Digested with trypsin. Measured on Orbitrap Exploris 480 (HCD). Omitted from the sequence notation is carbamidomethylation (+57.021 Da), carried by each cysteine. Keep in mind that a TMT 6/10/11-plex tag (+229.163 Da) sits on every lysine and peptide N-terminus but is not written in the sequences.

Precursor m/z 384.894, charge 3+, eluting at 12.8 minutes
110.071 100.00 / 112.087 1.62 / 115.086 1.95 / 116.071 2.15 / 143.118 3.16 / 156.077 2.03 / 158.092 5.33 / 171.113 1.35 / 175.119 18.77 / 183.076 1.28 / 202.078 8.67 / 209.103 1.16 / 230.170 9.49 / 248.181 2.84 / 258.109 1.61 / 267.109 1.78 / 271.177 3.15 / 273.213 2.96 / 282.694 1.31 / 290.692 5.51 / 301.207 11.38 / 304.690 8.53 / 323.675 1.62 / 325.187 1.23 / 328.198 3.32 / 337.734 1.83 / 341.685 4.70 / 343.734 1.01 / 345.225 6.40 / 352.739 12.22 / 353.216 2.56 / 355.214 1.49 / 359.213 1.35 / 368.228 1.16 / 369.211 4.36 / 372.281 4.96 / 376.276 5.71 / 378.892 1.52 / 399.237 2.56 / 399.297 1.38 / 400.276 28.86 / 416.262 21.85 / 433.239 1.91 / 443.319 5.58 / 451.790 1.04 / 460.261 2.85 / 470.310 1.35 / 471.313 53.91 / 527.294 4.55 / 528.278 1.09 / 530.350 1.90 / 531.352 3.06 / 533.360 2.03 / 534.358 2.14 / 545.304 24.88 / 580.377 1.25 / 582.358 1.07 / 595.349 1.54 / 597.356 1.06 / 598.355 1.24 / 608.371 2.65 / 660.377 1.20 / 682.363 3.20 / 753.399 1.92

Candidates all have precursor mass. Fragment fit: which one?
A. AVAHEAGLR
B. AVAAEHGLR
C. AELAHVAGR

AVAHEAGLR, option A. b and y ions that find a matching peak: 14 for A, 9 for B and 2 for C.

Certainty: 0.99
Assigned peaks: {"110.07": "imm. H", "471.31": "b3", "400.28": "b2", "545.30": "y5", "416.26": "y4", "175.12": "y1", "301.21": "b1", "230.17": "cleaved tag", "304.69": "b4++", "345.23": "y3", "443.32": "a3", "158.09": "y1-NH3", "372.28": "a2", "341.69": "y6++", "527.29": "y5-H2O", "369.21": "b5++", "328.20": "y3-NH3", "682.36": "y6", "143.12": "internal-VA-CO", "271.18": "y2-NH3", "273.21": "a1", "608.37": "b4", "399.24": "y4-NH3", "753.40": "y7", "433.24": "b7++", "267.11": "internal-HE", "112.09": "imm. R-NH3", "258.11": "internal-EAG", "378.89": "parent-H2O+++", "171.11": "internal-VA", "580.38": "a4", "209.10": "internal-AH", "528.28": "y5-NH3"}